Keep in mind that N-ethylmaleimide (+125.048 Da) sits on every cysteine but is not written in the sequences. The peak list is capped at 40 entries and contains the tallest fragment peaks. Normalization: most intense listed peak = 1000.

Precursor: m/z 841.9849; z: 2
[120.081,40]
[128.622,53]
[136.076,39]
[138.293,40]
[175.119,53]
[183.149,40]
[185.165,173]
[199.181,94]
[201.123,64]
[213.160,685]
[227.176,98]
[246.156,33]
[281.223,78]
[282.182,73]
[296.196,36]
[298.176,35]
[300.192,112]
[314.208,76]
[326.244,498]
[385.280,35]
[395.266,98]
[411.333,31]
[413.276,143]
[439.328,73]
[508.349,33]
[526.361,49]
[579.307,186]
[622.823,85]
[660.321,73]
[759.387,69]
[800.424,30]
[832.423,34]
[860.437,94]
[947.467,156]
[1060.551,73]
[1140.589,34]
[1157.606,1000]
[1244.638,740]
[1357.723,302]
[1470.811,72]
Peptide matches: {"VLIISPLSTVNNWAR": "99%"}
Chemical formula: C77H127N21O21; Matched intensity: 86%; Bonds covered: 11 of 14; Source protein: Transcriptional regulator ATRX homolog (XNP, Q9GQN5); Protein's organism: Drosophila melanogaster; Order not fixed by the main ion series: V1-L2, N11-W13
Ions assigned:
175.12 y1+
246.16 y2+
660.32 y5+
759.39 y6+
860.44 y7+
947.47 y8+
1060.55 y9+
1157.61 y10+
579.31 y10++
1244.64 y11+
622.82 y11++
1357.72 y12+
1470.81 y13+
213.16 b2+
326.24 b3+
439.33 b4+
526.36 b5+
1140.59 y10-NH3+
508.35 b5-H2O+
185.17 a2+
411.33 a4+
199.18 int(LI-CO)
201.12 int(IS)
227.18 int(LI)
296.20 int(IIS-H2O)
298.18 int(ISP)
314.21 int(IIS)

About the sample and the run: Derived from Drosophila melanogaster. The sample: strain: S2R+; material: cells; genotype: control knockdown (lacZ dsRNA). Proteins were digested with trypsin. Acquisition: HCD on Q Exactive Plus.